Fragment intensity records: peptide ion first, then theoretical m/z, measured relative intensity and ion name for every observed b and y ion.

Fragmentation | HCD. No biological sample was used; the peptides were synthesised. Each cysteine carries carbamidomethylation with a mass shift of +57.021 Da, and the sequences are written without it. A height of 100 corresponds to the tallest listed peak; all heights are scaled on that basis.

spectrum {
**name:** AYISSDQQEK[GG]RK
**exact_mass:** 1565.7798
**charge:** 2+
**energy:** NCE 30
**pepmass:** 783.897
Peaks
235.11: 73 = b2
348.19: 22 = b3
465.76: 13 = y6²⁺
523.27: 12 = y7²⁺
545.35: 16 = y3
566.79: 16 = y8²⁺
610.30: 95 = y9²⁺
666.85: 100 = y10²⁺
674.39: 13 = y4
748.38: 36 = y11²⁺
802.45: 22 = y5
930.51: 30 = y6
1045.54: 19 = y7
1132.57: 38 = y8
1219.60: 91 = y9
1332.69: 18 = y10
}

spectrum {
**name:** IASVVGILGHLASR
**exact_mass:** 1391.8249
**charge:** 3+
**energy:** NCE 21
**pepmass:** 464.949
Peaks
185.13: 32 = b2
272.16: 4 = b3
320.68: 2 = y6²⁺
333.19: 2 = y3
371.23: 2 = b4
377.22: 3 = y7²⁺
433.76: 2 = y8²⁺
446.27: 2 = y4
462.27: 27 = y9²⁺
470.30: 1 = b5
511.81: 40 = y10²⁺
561.34: 10 = y11²⁺
583.33: 2 = y5
604.86: 100 = y12²⁺
640.38: 43 = y13²⁺
753.44: 4 = y7
923.54: 2 = y9
}

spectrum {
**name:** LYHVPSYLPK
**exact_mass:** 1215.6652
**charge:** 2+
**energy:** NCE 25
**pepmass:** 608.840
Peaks
147.11: 2 = y1
244.17: 35 = y2
277.15: 16 = b2
357.25: 3 = y3
414.21: 54 = b3
470.77: 100 = y8²⁺
513.28: 37 = b4
552.30: 19 = y9²⁺
607.34: 1 = y5
697.37: 4 = b6
704.40: 83 = y6
803.47: 31 = y7
860.43: 4 = b7
940.53: 16 = y8
973.51: 16 = b8
}

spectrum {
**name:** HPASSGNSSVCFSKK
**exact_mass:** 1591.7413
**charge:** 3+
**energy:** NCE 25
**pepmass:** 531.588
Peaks
147.11: 2 = y1
235.12: 19 = b2
335.17: 5 = y5²⁺
362.24: 2 = y3
369.66: 5 = b8²⁺
384.71: 5 = y6²⁺
428.22: 5 = y7²⁺
471.74: 9 = y8²⁺
509.31: 8 = y4
537.24: 6 = b6
644.30: 8 = y12²⁺
651.28: 11 = b7
669.34: 31 = y5
679.82: 31 = y13²⁺
728.35: 100 = y14²⁺
738.32: 5 = b8
768.41: 16 = y6
825.35: 5 = b9
855.44: 11 = y7
924.42: 5 = b10
942.47: 6 = y8
}

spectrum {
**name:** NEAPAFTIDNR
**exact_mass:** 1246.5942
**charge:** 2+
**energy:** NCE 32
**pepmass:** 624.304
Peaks
175.12: 3 = y1
244.09: 67 = b2
289.16: 27 = y2
315.13: 35 = b3
404.19: 4 = y3
467.24: 20 = y8²⁺
502.76: 4 = y9²⁺
517.27: 5 = y4
618.32: 16 = y5
765.39: 18 = y6
836.43: 13 = y7
933.48: 100 = y8
1004.52: 17 = y9
}

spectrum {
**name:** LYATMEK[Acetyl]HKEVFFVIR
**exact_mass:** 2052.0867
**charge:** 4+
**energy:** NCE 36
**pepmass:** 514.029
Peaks
175.12: 62 = y1
267.67: 3 = y4²⁺
277.15: 34 = b2
288.20: 44 = y2
387.27: 78 = y3
519.31: 13 = y8²⁺
534.34: 100 = y4
535.63: 14 = y12³⁺
569.31: 9 = y13³⁺
587.84: 44 = y9²⁺
592.99: 5 = y14³⁺
672.89: 51 = y10²⁺
681.41: 90 = y5
737.41: 58 = y11²⁺
780.48: 56 = y6
802.93: 89 = y12²⁺
853.46: 71 = y13²⁺
888.98: 29 = y14²⁺
909.52: 87 = y7
1037.61: 71 = y8
1174.67: 39 = y9
}